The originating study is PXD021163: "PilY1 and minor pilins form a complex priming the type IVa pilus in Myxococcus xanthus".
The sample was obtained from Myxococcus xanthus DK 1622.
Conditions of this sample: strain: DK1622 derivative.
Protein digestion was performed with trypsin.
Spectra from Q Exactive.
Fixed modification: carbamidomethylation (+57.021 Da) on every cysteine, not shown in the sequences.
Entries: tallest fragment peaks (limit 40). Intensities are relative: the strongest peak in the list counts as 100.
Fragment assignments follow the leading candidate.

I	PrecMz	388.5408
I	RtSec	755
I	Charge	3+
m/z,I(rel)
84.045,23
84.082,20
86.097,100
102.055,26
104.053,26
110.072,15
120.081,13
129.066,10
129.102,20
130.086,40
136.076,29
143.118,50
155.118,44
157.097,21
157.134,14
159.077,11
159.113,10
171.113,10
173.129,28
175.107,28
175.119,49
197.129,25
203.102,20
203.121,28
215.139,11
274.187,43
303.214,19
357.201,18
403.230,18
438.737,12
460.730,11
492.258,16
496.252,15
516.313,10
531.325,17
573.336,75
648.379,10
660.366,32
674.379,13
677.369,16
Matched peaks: 84.045 is immonium E-18, 84.082 is immonium K-17, 86.097 is immonium L/I, 102.055 is immonium E, 104.053 is immonium M, 129.102 is y1-18, 130.086 is y1-17, 203.121 is a2, 303.214 is y2, 531.325 is y4, 660.366 is y5
Putative IDs: {"VMSSVEIDRK": "90%"}
PTMs: none
Formula: C48H86N14O17S
Theoretical neutral mass: 1162.6016 Da
From protein: Lipoprotein (MXAN_6185, Q1CZ57)
Protein's organism: Myxococcus xanthus
Measured neutral mass: 1162.601 Da
Residues the ladder does not order: V1-V5, I7-D8, R9-K10